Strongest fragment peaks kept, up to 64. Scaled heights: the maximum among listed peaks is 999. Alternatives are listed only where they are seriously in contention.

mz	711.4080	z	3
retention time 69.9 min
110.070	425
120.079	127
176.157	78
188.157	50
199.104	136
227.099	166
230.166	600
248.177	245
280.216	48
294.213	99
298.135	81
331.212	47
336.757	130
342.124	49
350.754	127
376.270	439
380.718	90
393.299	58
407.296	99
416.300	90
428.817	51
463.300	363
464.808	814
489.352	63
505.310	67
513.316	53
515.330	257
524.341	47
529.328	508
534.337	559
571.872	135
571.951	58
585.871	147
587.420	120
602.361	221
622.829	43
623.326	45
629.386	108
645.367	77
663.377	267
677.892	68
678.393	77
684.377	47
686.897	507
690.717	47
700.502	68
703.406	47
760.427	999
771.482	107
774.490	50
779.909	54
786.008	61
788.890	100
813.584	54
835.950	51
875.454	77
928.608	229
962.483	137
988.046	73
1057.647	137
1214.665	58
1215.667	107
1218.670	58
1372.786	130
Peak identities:
199.104,internal PE-28
227.099,internal PE
230.166,intact tag
294.213,b1^2+
298.135,internal PEA
342.124,internal DPE
350.754,b2^2+
376.270,y1
380.718,y5^2+
407.296,b3^2+
463.300,y2
464.808,b4^2+
529.328,b5^2+
534.337,y3
585.871,b6^2+
587.420,b1
629.386,b7^2+
645.367,y4-18
663.377,y4
677.892,b8-18^2+
678.393,b8-18^2+ 13C
686.897,b8^2+
700.502,b2
760.427,y5
813.584,b3
875.454,y6
928.608,b4
962.483,y7
1057.647,b5
1372.786,b8
Top candidate: [+229.1629]-K[+229.1629]LLDELSDPEASK[+229.1629]
Conf.: 0.99
Chemical formula: C86[13C]12H165N18[15N]3O30
Matched intensity: 70%
Source protein: DmX-like protein 2 (Dmxl2, Q8BPN8)
Organism: Mus musculus
Precursor neutral mass: 2131.202 Da

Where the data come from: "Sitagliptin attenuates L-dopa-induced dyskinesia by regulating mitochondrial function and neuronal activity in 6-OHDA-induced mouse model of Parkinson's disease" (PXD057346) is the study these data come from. The material is from Mus musculus. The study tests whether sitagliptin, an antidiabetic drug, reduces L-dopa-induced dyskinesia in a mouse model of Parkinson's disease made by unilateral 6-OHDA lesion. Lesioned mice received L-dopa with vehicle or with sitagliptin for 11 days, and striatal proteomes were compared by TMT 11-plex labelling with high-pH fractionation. The sample: run type: fraction series; material: striatum; mixed conditions: vehicle + L-dopa and sitagliptin + L-dopa; fraction: fraction 01. Proteolysis was carried out with trypsin. Precursors were fragmented using HCD; instrument: Orbitrap Exploris 240.